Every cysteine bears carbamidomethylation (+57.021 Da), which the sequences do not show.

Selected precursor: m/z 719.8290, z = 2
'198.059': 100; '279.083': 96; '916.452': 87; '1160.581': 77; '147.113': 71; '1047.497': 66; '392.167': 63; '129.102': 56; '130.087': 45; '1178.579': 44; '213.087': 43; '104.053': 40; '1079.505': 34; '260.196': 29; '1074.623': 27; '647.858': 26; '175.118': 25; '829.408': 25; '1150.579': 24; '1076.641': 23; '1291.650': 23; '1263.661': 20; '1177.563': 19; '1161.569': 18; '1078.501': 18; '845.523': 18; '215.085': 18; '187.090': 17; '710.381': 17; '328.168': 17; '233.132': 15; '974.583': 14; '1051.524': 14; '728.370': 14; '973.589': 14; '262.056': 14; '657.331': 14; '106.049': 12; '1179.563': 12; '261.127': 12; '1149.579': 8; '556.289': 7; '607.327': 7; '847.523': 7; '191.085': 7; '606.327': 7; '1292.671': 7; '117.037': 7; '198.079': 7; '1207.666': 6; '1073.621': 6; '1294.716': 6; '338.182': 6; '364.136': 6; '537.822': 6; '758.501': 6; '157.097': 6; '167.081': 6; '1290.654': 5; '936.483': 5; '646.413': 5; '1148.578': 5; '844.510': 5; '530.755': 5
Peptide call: MM[Oxidation]LMSTATAFYR
Confidence in the match: 80%
Also possible: M[Oxidation]MLMSTATAFYR [15%]
Protein: Microsomal glutathione S-transferase 1 (MGST1, P10620) | Organism: Homo sapiens | Measured neutral mass: 1437.643 Da
Identified fragments, taking the likeliest candidate: 175.12 is y1 | 338.18 is y2 | 556.29 is y4 | 657.33 is y5 | 728.37 is y6 | 829.41 is y7 | 916.45 is y8 | 1047.50 is y9 | 1160.58 is y10 | 279.08 is b2 | 392.17 is b3 | 215.09 is b2-CH4SO | 328.17 is b3-CH4SO | 104.05 is immonium M

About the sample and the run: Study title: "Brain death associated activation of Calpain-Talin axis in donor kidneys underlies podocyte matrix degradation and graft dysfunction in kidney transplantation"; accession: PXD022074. Taxonomy: Homo sapiens. Sample conditions: run type: fraction series; material: kidney cortex biopsy, pooled; fraction: gel slice 22. The protease used was trypsin. Instrument for these spectra: Q Exactive HF.